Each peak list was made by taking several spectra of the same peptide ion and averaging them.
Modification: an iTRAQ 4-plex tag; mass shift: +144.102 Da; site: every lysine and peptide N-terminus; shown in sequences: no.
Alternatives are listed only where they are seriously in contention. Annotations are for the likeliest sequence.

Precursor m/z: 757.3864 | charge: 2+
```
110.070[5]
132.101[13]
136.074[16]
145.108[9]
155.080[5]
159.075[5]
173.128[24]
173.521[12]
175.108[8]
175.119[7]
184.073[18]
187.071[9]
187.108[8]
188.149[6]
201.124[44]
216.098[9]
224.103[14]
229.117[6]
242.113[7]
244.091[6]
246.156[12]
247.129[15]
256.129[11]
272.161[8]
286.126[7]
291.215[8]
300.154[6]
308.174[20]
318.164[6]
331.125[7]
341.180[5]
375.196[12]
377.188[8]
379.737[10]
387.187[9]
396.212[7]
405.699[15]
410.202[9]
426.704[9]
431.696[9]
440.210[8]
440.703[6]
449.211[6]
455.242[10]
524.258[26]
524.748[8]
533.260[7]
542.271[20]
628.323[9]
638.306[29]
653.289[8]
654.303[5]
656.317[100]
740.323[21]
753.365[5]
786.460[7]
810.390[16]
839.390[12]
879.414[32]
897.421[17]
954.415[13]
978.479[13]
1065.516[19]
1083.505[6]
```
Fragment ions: 132.101 y1 +I, 247.129 y2 +D, 318.164 y3 +A, 308.174 b1 +Y, 455.242 b2 +F, 542.271 b3 +S, 656.317 b4 +N, 753.365 b5 +P, 810.390 b6 +G, 897.421 b7 +S, 1083.505 b9 +VS, 229.117 y2-H2O, 300.154 y3-H2O, 524.258 b3-H2O, 638.306 b4-H2O, 879.414 b7-H2O, 978.479 b8-H2O, 1065.516 b9-H2O, 628.323 a4, 155.080 internal-PG, 159.075 internal-AD-CO, 173.128 internal-SL-CO, 187.071 internal-AD, 187.108 internal-SV, 201.124 internal-SL, 224.103 internal-PGS-H2O, 242.113 internal-PGS, 272.161 internal-SLA, 341.180 internal-PGSV, 387.187 internal-SLAD, 136.074 imm(Y), 145.108 tag ion
Possible identities:
#1 YFSNPGSVSLADI, secure, 99%
PTMs: only the fixed ones
Formula: C66[13C]3H104N15[15N]O22
Matched intensity: 64%
Cleavages seen: 11 of 12
Order not shown by the fragments: V8-S9

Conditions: The sample under study is from Plasmodium falciparum. The spectra were recorded with HCD fragmentation.